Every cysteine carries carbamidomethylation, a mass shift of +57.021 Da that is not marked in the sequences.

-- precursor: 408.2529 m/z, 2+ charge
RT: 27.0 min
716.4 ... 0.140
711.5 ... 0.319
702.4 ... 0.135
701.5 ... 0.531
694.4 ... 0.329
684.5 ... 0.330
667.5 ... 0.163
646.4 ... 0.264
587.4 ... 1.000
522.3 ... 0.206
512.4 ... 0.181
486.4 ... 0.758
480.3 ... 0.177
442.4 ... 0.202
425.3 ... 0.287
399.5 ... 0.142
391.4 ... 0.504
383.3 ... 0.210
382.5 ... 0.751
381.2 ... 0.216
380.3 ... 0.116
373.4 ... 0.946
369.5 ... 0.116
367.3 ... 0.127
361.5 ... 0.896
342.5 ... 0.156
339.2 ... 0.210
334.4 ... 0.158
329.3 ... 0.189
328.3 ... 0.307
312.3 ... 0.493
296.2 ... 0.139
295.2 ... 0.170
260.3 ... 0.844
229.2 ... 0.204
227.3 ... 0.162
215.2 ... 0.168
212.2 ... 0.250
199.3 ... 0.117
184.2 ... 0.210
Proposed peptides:
1) NNTLIIK, moderate, 70%
2) NNTLILK, very low, 30%
The sequence fits with Ile and with Leu.
Neutral mass: 814.491 Da
Matched peaks for the leading candidate: 587.4 y5; 373.4 y3; 260.3 y2; 486.4 y4; 701.5 y6; 425.3 b4-H2O; 212.2 b2-NH3; 229.2 b2; 399.5 p-H2O++; 702.4 y6 isotope

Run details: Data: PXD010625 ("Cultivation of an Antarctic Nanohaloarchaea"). Digestion enzyme: trypsin. Which instrument? Orbitrap Fusion Lumos. MS2 resolution: low (0.5 m/z tolerance).